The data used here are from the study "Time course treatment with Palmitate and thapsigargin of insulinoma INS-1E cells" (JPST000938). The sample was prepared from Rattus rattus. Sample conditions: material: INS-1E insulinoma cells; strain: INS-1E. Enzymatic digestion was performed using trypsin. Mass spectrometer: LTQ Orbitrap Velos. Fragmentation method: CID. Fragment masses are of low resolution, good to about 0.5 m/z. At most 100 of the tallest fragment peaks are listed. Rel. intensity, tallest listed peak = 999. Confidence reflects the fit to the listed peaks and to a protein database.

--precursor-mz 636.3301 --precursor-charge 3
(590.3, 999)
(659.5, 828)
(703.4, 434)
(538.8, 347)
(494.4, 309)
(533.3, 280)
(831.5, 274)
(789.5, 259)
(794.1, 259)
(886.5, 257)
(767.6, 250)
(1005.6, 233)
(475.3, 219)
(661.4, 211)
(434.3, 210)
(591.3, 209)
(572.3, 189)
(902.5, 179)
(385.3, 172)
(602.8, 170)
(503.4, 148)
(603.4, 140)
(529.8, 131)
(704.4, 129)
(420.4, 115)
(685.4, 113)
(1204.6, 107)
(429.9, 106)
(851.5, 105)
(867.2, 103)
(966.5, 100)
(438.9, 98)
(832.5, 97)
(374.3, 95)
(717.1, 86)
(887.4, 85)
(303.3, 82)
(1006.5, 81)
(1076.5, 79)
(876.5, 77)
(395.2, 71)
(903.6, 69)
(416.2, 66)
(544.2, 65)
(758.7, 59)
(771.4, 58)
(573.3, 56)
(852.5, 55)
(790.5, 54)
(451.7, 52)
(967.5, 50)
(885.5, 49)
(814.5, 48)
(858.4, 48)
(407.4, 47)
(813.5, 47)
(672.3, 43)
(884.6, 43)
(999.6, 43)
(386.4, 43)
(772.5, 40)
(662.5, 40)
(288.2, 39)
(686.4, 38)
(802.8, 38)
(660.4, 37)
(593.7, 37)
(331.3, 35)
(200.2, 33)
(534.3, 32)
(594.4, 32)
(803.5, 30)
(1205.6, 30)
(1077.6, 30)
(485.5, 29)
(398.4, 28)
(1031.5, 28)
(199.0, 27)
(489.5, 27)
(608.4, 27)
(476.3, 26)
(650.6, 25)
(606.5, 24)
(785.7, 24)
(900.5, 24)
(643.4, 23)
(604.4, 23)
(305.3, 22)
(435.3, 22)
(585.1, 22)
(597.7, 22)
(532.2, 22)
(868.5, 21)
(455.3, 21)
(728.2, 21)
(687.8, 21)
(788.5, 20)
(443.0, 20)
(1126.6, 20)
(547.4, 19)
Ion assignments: 303.3 y2 +QR, 374.3 y3 +A, 475.3 y4 +T, 590.3 y5 +D, 703.4 y6 +I, 831.5 y7 +Q, 902.5 y8 +A, 1031.5 y9 +E, 434.3 b1 +(+304.21)-E, 533.3 b2 +V, 661.4 b3 +Q, 789.5 b4 +Q, 876.5 b5 +S, 438.9 b5(2+), 1005.6 b6 +E, 503.4 b6(2+), 1076.5 b7 +A, 538.8 b7(2+), 1204.6 b8 +Q, 602.8 b8(2+), 659.5 b9(2+) +I, 717.1 b10(2+) +D, 767.6 b11(2+) +T, 867.2 b13(2+) +AQ, 572.3 y5-H2O, 685.4 y6-H2O, 643.4 b3-H2O, 529.8 b7-H2O(2+), 794.1 b12-H2O(2+), 435.3 b1 iso1, 476.3 y4 iso1, 534.3 b2 iso1, 591.3 y5 iso1, 662.5 b3 iso1, 704.4 y6 iso1, 790.5 b4 iso1, 832.5 y7 iso1, 903.6 y8 iso1, 1006.5 b6 iso1, 1077.6 b7 iso1, 1205.6 b8 iso1
Rank 1: (+304.21)-EVQQSEAQIDTAQR
Probability correct: 99%
PTMs: an iTRAQ 8-plex tag on the N-terminus
Calculated monoisotopic mass: 1905.9699 Da
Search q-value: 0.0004
Precursor neutral mass: 1905.968 Da
Order not shown by the fragments: none